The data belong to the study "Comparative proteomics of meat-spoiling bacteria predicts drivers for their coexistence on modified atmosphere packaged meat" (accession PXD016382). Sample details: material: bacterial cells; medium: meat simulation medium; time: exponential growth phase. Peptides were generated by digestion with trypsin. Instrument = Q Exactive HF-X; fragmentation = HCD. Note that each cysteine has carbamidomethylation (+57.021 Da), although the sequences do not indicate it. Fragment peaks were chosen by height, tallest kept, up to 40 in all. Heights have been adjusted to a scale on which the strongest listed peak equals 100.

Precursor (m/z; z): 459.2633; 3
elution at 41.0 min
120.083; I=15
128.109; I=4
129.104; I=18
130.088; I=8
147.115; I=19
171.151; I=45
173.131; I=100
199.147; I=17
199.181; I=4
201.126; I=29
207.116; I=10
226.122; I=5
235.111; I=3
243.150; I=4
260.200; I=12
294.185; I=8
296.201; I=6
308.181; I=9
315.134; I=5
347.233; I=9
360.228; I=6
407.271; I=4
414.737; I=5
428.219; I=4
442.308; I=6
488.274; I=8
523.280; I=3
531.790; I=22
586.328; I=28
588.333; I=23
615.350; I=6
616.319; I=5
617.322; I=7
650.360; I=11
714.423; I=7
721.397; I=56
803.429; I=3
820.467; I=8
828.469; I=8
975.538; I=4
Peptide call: SILSFNKPEGGVK
Chance of being right: 0.99
Could also be: -
Modified residues: none | Theoretical neutral mass: 1374.7507 Da | Mass error: +12.6 ppm | Matched intensity: 59% | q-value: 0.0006 | From protein: Cytochrome ubiquinol oxidase subunit I (RAK27_00755, A0AAW9JXV2) | Organism: Carnobacterium maltaromaticum | Precursor neutral mass: 1374.768 Da | Specificity: one end was not made by the enzyme | Order taken from the database: S1-I2, P8-E9, G10-V12
Annotation:
- immonium F, 120.083
- y1-H2O, 129.104
- y1-NH3, 130.088
- y1, 147.115
- a2, 173.131
- b2, 201.126
- int. SF-CO, 207.116
- int. SF, 235.111
- int. NK, 243.150
- b3-H2O, 296.201
- y4, 360.228
- y8++, 414.737
- y9++, 488.274
- y10-NH3++, 523.280
- y10++, 531.790
- y6, 586.328
- y11++, 588.333
- y7, 714.423
- y8, 828.469
- y9, 975.538